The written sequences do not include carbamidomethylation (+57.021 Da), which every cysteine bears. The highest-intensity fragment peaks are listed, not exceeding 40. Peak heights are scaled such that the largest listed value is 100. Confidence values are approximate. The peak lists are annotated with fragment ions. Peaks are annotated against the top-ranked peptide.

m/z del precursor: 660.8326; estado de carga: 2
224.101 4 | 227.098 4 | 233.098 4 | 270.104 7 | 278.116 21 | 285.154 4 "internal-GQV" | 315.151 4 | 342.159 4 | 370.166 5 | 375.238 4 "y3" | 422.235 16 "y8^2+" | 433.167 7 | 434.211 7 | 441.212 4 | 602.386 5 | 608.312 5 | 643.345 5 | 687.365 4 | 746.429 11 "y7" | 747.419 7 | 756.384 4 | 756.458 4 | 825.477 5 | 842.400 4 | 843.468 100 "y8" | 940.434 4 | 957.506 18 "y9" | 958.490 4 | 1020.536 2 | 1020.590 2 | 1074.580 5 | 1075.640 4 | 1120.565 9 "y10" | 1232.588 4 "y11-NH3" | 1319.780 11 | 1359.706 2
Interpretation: AEYNPSGQVLSR
Confidence: 90%
Chemical formula: C56H89N17O20
Theoretical neutral mass: 1319.6470 Da
Bond coverage: 5 of 11
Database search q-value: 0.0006
Precursor neutral mass: 1319.651 Da
Residues whose order the peaks leave open: A1-E2, S6-V9, L10-R12

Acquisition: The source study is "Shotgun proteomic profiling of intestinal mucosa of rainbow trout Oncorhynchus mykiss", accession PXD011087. Sampled organism(s): Oncorhynchus mykiss. Experimental condition: material: posterior intestinal mucosa; treatment: Yersinia ruckeri biotype 1 (CSF007-82) bath exposure; time: 3 days post exposure; extract: FASP tryptic digest. The peptides result from digestion with trypsin. MS instrument: TripleTOF 5600.